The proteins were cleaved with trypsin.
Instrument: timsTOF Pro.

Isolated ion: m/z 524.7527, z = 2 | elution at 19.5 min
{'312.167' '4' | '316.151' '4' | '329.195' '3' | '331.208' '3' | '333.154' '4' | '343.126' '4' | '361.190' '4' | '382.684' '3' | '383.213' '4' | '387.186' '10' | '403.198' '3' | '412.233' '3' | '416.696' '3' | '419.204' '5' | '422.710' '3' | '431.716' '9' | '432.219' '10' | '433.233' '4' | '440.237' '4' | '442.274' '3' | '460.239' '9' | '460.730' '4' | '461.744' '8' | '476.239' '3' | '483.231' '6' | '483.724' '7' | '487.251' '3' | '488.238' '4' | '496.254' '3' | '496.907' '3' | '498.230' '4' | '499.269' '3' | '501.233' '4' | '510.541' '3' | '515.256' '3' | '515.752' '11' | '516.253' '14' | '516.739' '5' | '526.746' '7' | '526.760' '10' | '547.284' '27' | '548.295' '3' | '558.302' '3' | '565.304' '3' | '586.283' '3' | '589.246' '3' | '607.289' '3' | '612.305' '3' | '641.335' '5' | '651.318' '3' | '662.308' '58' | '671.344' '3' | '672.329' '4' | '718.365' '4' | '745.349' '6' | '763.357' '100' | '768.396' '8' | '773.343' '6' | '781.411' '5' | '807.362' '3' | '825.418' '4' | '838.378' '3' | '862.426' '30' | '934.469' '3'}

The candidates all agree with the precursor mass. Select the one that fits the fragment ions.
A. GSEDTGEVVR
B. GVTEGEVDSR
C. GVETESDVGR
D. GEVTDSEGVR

D, that is, GEVTDSEGVR.

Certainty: 0.99
Ion assignments: 763.357 [y7] | 662.308 [y6] | 862.426 [y8] | 547.284 [y5] | 387.186 [b4] | 432.219 [y8++ isotope] | 431.716 [y8++] | 745.349 [y7-H2O] | 316.151 [int. VTD] | 422.710 [y8-H2O++] | 331.208 [y3] | 589.246 [b6]